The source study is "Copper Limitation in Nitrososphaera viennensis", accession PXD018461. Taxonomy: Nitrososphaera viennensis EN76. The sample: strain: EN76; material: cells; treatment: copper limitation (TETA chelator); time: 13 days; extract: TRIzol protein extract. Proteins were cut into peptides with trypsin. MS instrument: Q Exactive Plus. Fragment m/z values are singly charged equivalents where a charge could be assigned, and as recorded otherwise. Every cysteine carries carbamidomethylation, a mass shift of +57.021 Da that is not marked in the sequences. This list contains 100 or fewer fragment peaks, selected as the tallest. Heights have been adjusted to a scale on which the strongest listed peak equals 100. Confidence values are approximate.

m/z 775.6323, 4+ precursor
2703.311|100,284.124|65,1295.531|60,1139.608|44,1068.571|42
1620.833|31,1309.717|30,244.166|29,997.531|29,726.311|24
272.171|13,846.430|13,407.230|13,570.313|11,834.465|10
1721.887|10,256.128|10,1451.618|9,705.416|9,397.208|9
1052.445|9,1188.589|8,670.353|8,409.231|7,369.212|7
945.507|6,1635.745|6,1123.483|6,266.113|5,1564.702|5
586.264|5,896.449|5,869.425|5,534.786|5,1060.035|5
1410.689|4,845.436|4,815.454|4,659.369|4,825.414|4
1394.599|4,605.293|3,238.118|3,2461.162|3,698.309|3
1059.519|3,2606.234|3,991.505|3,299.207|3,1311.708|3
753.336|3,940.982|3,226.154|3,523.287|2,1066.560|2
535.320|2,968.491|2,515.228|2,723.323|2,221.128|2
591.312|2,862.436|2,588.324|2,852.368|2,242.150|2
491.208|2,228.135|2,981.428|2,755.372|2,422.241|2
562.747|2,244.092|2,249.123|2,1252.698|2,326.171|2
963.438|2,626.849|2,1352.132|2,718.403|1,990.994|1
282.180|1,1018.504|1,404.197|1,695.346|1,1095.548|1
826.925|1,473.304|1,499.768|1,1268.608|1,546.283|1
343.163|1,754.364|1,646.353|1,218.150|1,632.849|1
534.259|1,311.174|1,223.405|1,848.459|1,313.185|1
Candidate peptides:
1) DAPLPASMQAHEEAAGDVGLAAYEK[+42.0106]KYPK: 80%
2) DAPLPASMQAHEEAAGDVGLAAYEKK[+42.0106]YPK: 5%
The doubt is over which residue is modified.
Taxon: Nitrososphaera viennensis
Precursor neutral mass: 3098.500 Da
Ion assignments (best match): {"226.154": "y(2)-18", "242.150": "internal GLA", "244.092": "internal AGD", "244.166": "y(2)", "256.128": "a(3)", "266.113": "b(3)-18", "282.180": "internal APL", "284.124": "b(3)", "299.207": "internal K[+42.0106]K", "313.185": "internal GLAA", "343.163": "internal AGDV", "369.212": "a(4)", "397.208": "b(4)", "407.230": "y(3)", "409.231": "y(6)-17^2", "515.228": "internal PASMQ", "534.259": "internal AYEK[+42.0106]", "534.786": "y(8)^2", "535.320": "y(4)", "570.313": "y(9)^2", "586.264": "internal PASMQA", "591.312": "internal YEK[+42.0106]K", "626.849": "y(10)^2", "646.353": "y(11)-18^2", "705.416": "y(5)", "834.465": "y(6)", "869.425": "y(24)^3", "990.994": "y(18)^2", "997.531": "y(7)", "1059.519": "y(19)^2", "1068.571": "y(8)", "1139.608": "y(9)", "1252.698": "y(10)", "1309.717": "y(11)", "1352.132": "y(25)^2", "2606.234": "y(24)", "2703.311": "y(25)"}